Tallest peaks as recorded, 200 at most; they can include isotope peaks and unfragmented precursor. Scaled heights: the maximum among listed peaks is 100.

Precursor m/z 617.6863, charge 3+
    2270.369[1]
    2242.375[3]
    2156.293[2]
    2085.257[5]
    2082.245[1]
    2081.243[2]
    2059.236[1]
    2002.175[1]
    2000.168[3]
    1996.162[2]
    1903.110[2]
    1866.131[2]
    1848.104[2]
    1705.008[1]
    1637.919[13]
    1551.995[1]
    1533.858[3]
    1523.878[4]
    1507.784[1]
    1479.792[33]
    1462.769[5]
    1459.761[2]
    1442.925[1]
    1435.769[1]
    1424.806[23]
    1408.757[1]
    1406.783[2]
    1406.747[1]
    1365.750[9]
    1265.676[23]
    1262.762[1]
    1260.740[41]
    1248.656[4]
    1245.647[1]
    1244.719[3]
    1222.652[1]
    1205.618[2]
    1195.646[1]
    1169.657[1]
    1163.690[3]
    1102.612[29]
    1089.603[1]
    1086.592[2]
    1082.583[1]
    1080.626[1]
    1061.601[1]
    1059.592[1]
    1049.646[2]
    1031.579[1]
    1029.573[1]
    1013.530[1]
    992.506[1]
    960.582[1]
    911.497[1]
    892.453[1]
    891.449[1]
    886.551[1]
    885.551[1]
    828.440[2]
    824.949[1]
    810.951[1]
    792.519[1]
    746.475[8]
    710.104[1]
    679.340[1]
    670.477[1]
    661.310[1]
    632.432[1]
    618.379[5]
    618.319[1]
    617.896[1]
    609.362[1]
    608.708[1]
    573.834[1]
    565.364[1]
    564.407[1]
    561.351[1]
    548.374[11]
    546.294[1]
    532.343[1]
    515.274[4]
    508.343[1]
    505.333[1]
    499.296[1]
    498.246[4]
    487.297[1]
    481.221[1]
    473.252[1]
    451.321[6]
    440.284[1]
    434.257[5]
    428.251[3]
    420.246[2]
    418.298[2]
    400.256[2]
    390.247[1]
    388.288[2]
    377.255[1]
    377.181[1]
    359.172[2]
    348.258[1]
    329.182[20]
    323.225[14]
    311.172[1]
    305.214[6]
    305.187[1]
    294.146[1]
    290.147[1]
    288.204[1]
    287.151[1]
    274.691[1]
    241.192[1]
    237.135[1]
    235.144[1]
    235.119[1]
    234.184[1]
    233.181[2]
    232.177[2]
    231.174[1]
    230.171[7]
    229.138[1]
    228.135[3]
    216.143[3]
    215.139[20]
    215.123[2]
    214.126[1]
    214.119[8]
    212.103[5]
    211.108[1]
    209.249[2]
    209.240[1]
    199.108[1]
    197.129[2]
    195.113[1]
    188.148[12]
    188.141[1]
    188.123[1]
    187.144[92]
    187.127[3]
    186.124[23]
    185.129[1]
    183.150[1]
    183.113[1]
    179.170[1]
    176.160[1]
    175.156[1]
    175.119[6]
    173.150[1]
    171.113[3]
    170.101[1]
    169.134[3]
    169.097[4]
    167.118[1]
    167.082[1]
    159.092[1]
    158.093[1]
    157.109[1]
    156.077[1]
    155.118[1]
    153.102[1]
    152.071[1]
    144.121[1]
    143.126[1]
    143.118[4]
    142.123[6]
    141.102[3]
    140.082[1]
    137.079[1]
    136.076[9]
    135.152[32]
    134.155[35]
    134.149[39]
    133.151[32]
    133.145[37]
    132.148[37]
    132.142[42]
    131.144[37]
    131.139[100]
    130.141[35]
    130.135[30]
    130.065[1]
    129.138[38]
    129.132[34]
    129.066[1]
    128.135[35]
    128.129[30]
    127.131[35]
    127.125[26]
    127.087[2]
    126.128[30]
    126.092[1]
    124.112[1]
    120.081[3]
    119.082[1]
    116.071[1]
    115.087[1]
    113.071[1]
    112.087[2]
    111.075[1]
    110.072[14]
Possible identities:
1. TINVYPNFRPTPK[TMTpro]	very high, 99%
Error: -0.2 ppm; Explained intensity: 70%; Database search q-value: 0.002; Species: Homo sapiens; Observed mass: 1850.037 Da
Labelled peaks: 131.139: reporter ion; 187.144: a2; 132.142: reporter ion; 1260.740: y8; 134.149: reporter ion; 129.138: reporter ion; 133.145: reporter ion; 131.144: reporter ion; 132.148: reporter ion; 134.155: reporter ion; 127.131: reporter ion; 128.135: reporter ion; 130.141: reporter ion; 129.132: reporter ion; 135.152: reporter ion; 133.151: reporter ion; 128.129: reporter ion; 130.135: reporter ion; 126.128: reporter ion; 127.125: reporter ion; 329.182: b3; 215.139: b2; 188.148: a2 M+1; 548.374: y2; 136.076: imm(Y); 746.475: y4; 451.321: y1; 305.214: cleaved tag; 515.274: PNFR internal; 120.081: imm(F); 216.143: b2 M+1; 428.251: b4; 1163.690: y7; 400.256: a4; 359.172: PNF internal; 1406.783: y9-NH3; 112.087: imm(R-NH3); 1049.646: y6; 197.129: b2-H2O; 377.181: NVY internal; 311.172: b3-H2O; 137.079: imm(Y) M+1; 274.691: y2^2; 573.834: y7-NH3^2; 885.551: y5-NH3

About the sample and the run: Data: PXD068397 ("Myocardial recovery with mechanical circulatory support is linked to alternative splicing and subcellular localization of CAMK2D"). Derived from Homo sapiens. Peptides were produced with trypsin as the protease. Acquired on Q Exactive HF-X. Processing: isotope clusters collapsed and converted to charge 1; other peaks left as measured.